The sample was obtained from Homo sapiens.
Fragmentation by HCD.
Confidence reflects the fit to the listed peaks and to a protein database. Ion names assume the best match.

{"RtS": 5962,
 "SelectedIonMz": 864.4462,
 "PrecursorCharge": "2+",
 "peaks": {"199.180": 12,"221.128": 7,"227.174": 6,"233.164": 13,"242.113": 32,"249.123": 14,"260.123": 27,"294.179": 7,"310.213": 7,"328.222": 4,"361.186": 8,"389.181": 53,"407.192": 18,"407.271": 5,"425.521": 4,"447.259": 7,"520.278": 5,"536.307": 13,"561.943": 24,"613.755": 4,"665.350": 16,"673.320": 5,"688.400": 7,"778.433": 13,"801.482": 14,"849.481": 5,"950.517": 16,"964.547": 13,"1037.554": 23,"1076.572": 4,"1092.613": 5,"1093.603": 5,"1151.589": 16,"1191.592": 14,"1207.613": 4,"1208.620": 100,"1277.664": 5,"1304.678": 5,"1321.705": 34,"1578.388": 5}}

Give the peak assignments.
294.179 (y2 +FK), 407.271 (y3 +L), 536.307 (y4 +E), 665.350 (y5 +Q(deam)), 778.433 (y6 +I), 849.481 (y7 +A), 950.517 (y8 +T), 1037.554 (y9 +S), 1151.589 (y10 +N), 1208.620 (y11 +G), 1321.705 (y12 +I), 260.123 (b3 +SAT), 407.192 (b4 +F), 520.278 (b5 +I), 1191.592 (y11-NH3), 1304.678 (y12-NH3), 242.113 (b3-H2O), 389.181 (b4-H2O), 673.320 (b7-H2O), 221.128 (internal TF-CO), 249.123 (internal TF)

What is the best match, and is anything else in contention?
1) SATFIGNSTAIQ(deam)ELFK (99%)